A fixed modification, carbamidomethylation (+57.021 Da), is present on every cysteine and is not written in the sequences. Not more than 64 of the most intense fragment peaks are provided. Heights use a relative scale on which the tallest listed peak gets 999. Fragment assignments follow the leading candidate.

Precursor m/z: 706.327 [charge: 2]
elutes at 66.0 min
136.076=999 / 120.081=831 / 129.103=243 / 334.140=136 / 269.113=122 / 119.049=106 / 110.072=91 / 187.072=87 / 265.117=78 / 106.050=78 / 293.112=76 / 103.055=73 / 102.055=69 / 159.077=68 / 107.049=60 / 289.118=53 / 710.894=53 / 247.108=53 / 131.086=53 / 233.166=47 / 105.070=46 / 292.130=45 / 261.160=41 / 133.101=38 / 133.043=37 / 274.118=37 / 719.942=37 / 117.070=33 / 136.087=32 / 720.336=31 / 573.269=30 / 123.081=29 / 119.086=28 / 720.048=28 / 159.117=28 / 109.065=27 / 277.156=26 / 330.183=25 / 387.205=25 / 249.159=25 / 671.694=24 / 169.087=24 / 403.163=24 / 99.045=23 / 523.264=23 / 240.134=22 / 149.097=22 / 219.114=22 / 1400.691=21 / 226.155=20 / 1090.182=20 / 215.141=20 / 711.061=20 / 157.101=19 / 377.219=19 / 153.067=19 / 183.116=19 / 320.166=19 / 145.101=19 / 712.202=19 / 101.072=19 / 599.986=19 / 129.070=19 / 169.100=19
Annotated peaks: 106.05 is y1 +S; 269.11 is y2 +Y; 187.07 is b2 +DA; 334.14 is b3 +F; 573.27 is b6-H2O; 720.34 is b7-H2O; 159.08 is a2; 219.11 is int. AF; 233.17 is int. FL-CO; 249.16 is int. LY-CO; 261.16 is int. FL; 265.12 is int. YE-CO; 274.12 is int. GSF-H2O; 277.16 is int. LY; 292.13 is int. GSF; 293.11 is int. YE; 102.06 is imm. E; 120.08 is imm. F; 136.08 is imm. Y
Proposed sequence: DAFLGSFLYEYS 30%
Measured neutral mass: 1410.639 Da

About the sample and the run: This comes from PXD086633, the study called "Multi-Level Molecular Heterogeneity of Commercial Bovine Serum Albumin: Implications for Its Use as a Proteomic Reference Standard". Organism of origin: Bos taurus. Conditions of this sample: material: commercial serum albumin preparation; commercial source: Merck-Sigma; extract: reduced, carbamidomethylated, trypsin digest. The protease here was trypsin. Instrument and fragmentation method: Q Exactive, HCD.